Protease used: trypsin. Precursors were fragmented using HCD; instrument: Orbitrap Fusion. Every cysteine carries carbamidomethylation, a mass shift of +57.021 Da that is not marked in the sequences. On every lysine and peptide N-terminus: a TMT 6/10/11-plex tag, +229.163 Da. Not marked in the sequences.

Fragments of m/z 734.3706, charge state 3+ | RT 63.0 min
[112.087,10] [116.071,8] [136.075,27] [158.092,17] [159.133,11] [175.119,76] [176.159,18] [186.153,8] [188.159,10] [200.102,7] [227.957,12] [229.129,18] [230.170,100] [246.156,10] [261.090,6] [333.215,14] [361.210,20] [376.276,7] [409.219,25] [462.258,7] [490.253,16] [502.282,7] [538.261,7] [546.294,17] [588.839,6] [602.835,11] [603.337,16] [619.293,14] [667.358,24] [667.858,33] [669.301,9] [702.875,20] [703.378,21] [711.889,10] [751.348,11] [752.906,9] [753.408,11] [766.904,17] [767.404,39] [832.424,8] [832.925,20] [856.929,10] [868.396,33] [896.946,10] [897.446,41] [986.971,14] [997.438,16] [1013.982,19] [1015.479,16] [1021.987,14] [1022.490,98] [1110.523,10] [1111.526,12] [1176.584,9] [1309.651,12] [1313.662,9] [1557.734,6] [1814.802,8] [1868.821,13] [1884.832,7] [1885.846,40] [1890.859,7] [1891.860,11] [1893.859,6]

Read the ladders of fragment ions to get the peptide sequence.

The precursor ion (m/z 734.3706, charge 3+) has a neutral mass of 2200.090 Da.

y series read C-terminus first; origin at water plus a proton (19.018):
y1 175.119: +156.101 = R
y2 246.156: +71.037 = A
y3 409.219: +163.063 = Y
y4 538.261: +129.042 = E
y5 669.301: +131.040 = M
y7 868.396: +199.095 = a gap that fits A + Q (order open)
y8 997.438: +129.042 = E
y9 1110.523: +113.085 = L/I
MH+ minus the last y ion: 1090.57 = a gap, left open

With a proton (1.007) as the starting point, the b ladder from the N-terminus reads:
b1 361.210: +360.203 = M with the terminal +229.16
b2 490.253: +129.043 = E
b3 619.293: +129.040 = E

Joining the ladders at b 619.293 and y 1110.523: 472.29 = a gap that fits D + K(+229.16) (order open)

Partial sequence: MEE[gap 472.29]LE[gap 199.095]MEYAR. I and L are not distinguished.

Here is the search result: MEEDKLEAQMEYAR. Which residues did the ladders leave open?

DK(+229.16) weighs 472.285, for the gap of 472.29.
AQ weighs 199.096, for the gap of 199.095.
The peptide's calculated mass is 2200.091 Da.

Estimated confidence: 0.99
Peak assignments: 175.119 (y1); 246.156 (y2); 409.219 (y3); 538.261 (y4); 669.301 (y5); 868.396 (y7); 997.438 (y8); 1110.523 (y9); 361.210 (b1); 490.253 (b2); 619.293 (b3); 546.294 (b5++); 602.835 (b6++); 667.358 (b7++); 702.875 (b8++); 766.904 (b9++); 832.424 (b10++); 896.946 (b11++); 158.092 (y1-NH3); 229.129 (y2-NH3); 333.215 (a1); 462.258 (a2); 112.087 (imm. R-NH3); 136.075 (imm. Y); 230.170 (intact tag); 603.337 (b6++ 13C); 667.858 (b7++ 13C); 703.378 (b8++ 13C); 1111.526 (y9 13C)